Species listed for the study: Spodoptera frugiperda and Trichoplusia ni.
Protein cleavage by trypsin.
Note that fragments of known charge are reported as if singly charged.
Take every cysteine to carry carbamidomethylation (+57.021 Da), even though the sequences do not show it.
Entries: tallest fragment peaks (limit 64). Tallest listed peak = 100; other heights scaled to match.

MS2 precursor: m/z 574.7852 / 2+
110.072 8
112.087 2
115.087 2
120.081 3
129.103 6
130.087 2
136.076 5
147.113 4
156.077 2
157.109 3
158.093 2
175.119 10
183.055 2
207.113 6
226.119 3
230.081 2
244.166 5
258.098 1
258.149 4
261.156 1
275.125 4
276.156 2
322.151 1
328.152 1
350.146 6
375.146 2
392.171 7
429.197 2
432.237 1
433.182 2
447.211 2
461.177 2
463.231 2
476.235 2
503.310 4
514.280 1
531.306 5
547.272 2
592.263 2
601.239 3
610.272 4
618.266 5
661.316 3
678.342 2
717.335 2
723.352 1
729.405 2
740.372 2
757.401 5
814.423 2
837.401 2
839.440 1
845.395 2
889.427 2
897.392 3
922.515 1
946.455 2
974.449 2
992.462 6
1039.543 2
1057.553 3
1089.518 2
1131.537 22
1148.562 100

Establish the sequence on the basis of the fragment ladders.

The neutral mass is 1147.556 Da for the 2+ precursor at m/z 574.7852.

The y ladder begins at 19.018 (water plus a proton) and is read from the C-terminus:
y1 175.119: +156.101 = R
y3 392.171: +217.052 = a gap that could be C(+57.02) + G
y5 618.266: +226.095 = a gap that could be E + P
y6 717.335: +99.069 = V
y7 845.395: +128.060 = Q
y8 992.462: +147.067 = F
Taking the last y ion from MH+ leaves 156.10 = R

b ions, from the N-terminus, starting at a proton (1.007):
b? 432.237: +431.230 = a stretch of undetermined residues
b? 531.306: +99.069 = V
b? 757.401: +226.095 = a gap that could be E + P
b? 814.423: +57.022 = G
b? 974.449: +160.026 = C(+57.02)
Beyond the last b ion, up to the whole peptide (MH+, less water): 156.10 = R

From these steps alone: RFQV<226.095>GCR.

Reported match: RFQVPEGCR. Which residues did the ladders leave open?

PE accounts for the 226.095 gap (calc. 226.095).
Whole peptide: calculated 1147.556 Da, measured 1147.556.

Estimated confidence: 99%
Assignments: 112.09: imm(R-17), 120.08: imm(F), 157.11: y1-18, 158.09: y1-17, 175.12: y1, 375.15: y3-17, 392.17: y3, 432.24: b3, 503.31: a4, 514.28: b4-17, 531.31: b4, 601.24: y5-17, 618.27: y5, 717.34: y6, 729.41: a6, 740.37: b6-17, 757.40: b6, 814.42: b7, 845.40: y7, 946.46: a8, 974.45: b8, 992.46: y8, 1148.56: parent